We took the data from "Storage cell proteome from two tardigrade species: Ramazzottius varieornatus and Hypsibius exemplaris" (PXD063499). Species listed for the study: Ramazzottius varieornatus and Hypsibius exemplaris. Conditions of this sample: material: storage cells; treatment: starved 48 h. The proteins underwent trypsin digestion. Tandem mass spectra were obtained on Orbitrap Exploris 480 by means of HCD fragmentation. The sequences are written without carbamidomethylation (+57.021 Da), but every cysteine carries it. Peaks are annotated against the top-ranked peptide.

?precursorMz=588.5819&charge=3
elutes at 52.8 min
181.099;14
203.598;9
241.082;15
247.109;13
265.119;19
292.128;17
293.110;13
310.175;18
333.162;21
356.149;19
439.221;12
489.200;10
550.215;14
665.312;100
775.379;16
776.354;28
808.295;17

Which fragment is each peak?
310.175 y2 | 439.221 y3 | 665.312 y5 | 333.162 y5^2 | 293.110 b2 | 550.215 b4 | 808.295 b6 | 776.354 y6-NH3 | 265.119 a2 | 292.128 internal YQ

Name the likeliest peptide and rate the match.
YEQEEEYQPEEYK (confident)

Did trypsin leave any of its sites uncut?
Zero.

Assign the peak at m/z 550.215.
The peak at m/z 550.215 belongs to b4, i.e. the first 4 residues (YEQE), charge 1+.